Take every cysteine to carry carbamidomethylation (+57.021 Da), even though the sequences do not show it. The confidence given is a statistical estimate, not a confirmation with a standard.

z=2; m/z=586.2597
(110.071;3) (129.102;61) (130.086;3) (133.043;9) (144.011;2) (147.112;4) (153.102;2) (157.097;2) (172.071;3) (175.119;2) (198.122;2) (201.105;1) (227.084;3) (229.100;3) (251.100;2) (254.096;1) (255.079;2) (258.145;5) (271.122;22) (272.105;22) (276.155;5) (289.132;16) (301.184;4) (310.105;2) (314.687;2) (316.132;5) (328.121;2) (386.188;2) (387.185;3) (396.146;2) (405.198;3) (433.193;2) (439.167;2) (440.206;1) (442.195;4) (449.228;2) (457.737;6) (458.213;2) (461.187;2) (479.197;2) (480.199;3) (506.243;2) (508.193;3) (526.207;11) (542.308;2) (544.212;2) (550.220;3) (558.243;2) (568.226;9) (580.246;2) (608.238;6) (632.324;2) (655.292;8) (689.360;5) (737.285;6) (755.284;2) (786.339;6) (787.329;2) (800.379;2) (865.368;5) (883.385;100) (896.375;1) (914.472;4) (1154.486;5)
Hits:
* CKPMSYEEK, almost certain
PTMs: only the fixed ones; Formula: C49H78N12O17S2; Backbone bonds with an ion: 7 of 8; Order not fixed by the main ion series: S5-Y6
Fragment assignments:
147.112 → y1
276.155 → y2
405.198 → y3
655.292 → y5
786.339 → y6
883.385 → y7
442.195 → y7 2+
506.243 → y8 2+
289.132 → b2
386.188 → b3
129.102 → y1-H2O
130.086 → y1-NH3
258.145 → y2-H2O
387.185 → y3-H2O
865.368 → y7-H2O
433.193 → y7-H2O 2+
271.122 → b2-H2O
272.105 → b2-NH3
133.043 → a1
201.105 → PM-CO internal
229.100 → PM internal
251.100 → SY internal
316.132 → PMS internal
479.197 → PMSY internal
608.238 → PMSYE internal
737.285 → PMSYEE internal

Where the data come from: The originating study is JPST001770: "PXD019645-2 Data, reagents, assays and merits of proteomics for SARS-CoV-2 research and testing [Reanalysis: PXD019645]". The proteins were cleaved with trypsin. Instrument: Orbitrap Fusion Lumos.